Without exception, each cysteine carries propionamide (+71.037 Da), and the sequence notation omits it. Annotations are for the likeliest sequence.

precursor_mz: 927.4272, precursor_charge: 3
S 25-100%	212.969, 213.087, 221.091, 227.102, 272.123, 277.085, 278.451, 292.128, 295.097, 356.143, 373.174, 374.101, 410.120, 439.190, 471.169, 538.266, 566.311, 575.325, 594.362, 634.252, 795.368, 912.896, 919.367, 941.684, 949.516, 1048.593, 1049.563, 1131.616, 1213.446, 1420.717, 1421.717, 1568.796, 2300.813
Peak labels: 295.10 y2 +EM(ox) | 410.12 y3 +D | 1213.45 y10 | 221.09 b2 +YG | 292.13 b3 +A | 439.19 b4 +F | 538.27 b5 +V | 949.52 b9 | 1048.59 b10 +V | 575.33 b11^2 +T | 277.09 y2-H2O | 1131.62 b11-H2O | 566.31 b11-H2O^2 | 227.10 internal PE | 272.12 internal VGD | 356.14 internal PEE | 373.17 internal TVGD | 471.17 internal PEED
Candidate: YGAFVKPSVVTVGDFPEEDYGLDEM(ox) (prob. 0.90)
Mods: oxidation on M25; Elemental formula: C126H182N26O43S; Monoisotopic mass: 2779.2575 Da; Precursor mass error: +0.8 ppm; Matched intensity: 59%; Bond coverage: 10 of 24; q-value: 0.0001; Precursor neutral mass: 2779.260 Da

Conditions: Taxon: Bos taurus. Recorded for this sample: strain: German Holstein; material: kidney cortex and medulla; medium: total mixed ration, 15% crude protein. Proteolysis was carried out with trypsin. The experiment used Q Exactive HF as its mass spectrometer.